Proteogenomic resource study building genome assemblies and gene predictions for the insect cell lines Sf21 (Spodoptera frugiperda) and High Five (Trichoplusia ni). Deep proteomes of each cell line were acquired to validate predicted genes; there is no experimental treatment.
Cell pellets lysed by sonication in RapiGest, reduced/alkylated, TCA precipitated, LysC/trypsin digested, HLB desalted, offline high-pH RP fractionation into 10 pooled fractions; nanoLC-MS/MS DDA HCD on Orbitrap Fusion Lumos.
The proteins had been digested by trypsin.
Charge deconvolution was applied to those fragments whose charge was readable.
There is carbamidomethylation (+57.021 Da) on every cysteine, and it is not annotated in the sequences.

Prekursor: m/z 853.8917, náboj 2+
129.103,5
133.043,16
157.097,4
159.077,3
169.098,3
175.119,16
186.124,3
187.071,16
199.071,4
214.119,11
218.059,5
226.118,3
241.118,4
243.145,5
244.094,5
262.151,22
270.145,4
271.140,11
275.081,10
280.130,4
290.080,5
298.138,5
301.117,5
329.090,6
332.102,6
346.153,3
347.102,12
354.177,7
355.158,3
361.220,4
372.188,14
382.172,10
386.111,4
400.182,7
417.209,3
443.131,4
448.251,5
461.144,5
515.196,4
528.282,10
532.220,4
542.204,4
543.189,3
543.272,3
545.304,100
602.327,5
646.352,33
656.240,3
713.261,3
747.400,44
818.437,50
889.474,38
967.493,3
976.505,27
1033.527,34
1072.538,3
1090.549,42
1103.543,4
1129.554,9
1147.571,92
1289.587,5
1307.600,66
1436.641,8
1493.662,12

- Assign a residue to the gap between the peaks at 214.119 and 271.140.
  Between the peaks lies a gap of 57.021, matching glycine (G), for which the residue mass is 57.021.

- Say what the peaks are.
  175.119 (y1), 262.151 (y2), 361.220 (y3), 448.251 (y4), 545.304 (y5), 646.352 (y6), 747.400 (y7), 818.437 (y8), 889.474 (y9), 976.505 (y10), 1033.527 (y11), 1090.549 (y12), 1147.571 (y13), 1307.600 (y14), 1436.641 (y15), 1493.662 (y16), 214.119 (b3), 271.140 (b4), 400.182 (b5), 528.282 (y5-NH3), 1072.538 (y12-H2O), 1129.554 (y13-H2O), 1289.587 (y14-H2O), 382.172 (b5-H2O), 542.204 (b6-H2O), 656.240 (b8-H2O), 713.261 (b9-H2O), 186.124 (a3), 243.145 (a4), 372.188 (a5), 129.103 (internal-GV-CO), 157.097 (internal-GV), 159.077 (internal-SA), 187.071 (internal-GE), 218.059 (internal-CG), 275.081 (internal-CGG), 290.080 (internal-EC), 329.090 (internal-GEC-H2O), 332.102 (internal-CGGG), 347.102 (internal-GEC), 133.043 (immonium C(cam))

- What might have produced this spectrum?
  GGVGECGGGSAATTPSVSR (99%)

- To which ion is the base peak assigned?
  For m/z 545.304, the assignment is y5: the last 5 residues (PSVSR), charge 1+.